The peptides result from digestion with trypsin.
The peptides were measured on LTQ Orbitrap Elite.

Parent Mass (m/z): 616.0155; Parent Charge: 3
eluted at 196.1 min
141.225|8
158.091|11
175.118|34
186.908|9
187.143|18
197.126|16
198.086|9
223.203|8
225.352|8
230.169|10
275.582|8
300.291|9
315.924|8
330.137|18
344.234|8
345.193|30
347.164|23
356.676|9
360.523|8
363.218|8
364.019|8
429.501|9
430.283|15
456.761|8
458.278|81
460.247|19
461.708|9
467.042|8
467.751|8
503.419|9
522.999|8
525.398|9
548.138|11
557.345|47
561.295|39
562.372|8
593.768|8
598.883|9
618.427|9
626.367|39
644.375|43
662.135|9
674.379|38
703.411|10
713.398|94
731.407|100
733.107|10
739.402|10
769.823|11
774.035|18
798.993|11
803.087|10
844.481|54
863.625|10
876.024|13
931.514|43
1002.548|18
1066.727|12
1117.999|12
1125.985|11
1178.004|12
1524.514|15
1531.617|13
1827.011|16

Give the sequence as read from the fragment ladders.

Precursor neutral mass is 1845.025 Da (m/z 616.0155, charge state 3+).

y ions in order from the C-terminus, measured from water plus a proton (19.018):
y1 175.118: +156.100 = R
y3 347.164: +172.046 = a gap that could be D + G
y4 460.247: +113.083 = L/I
y5 561.295: +101.048 = T
y6 674.379: +113.084 = L/I
y(n) 931.514: +257.135 = a gap that could be A + W, or R + T
Intact peptide (MH+) less the final y ion: 914.52 = a gap of unknown composition

The b series is read from the N-terminus and starts from a proton (1.007):
b1 345.193: +344.186 = D with the terminal +229.16
b2 458.278: +113.085 = L/I
b3 557.345: +99.067 = V
b4 644.375: +87.030 = S
b5 731.407: +87.032 = S
b6 844.481: +113.074 = L/I
b8 1002.548: +158.067 = a gap that could be A + S, or G + T

b 844.481 plus y 931.514 differs from the neutral mass plus two protons by 71.04 = A
b 1002.548 plus y 931.514 differs from the neutral mass plus two protons by 87.02 = S
b 1002.548 plus y 674.379 differs from the neutral mass plus two protons by 170.11 = a gap that could be A + V, or G + L/I

Together the steps give [TMT6plex]-DLVSSLAS<170.11>LTL<172.046>R, with each open stretch written as its mass. L = Leu or Ile.

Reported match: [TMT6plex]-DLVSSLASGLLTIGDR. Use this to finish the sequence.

- GL: calculated 170.106, observed 170.11
- GD: calculated 172.048, observed 172.046
Total: 1845.041 Da calculated, 1845.025 Da from the precursor.

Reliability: 99%
Fragment ions:
mz,ion
175.118,y1
347.164,y3
460.247,y4
561.295,y5
674.379,y6
931.514,y9
345.193,b1
458.278,b2
557.345,b3
644.375,b4
731.407,b5
844.481,b6
1002.548,b8
158.091,y1-NH3
330.137,y3-NH3
626.367,b4-H2O
713.398,b5-H2O
430.283,a2
703.411,a5
230.169,whole tag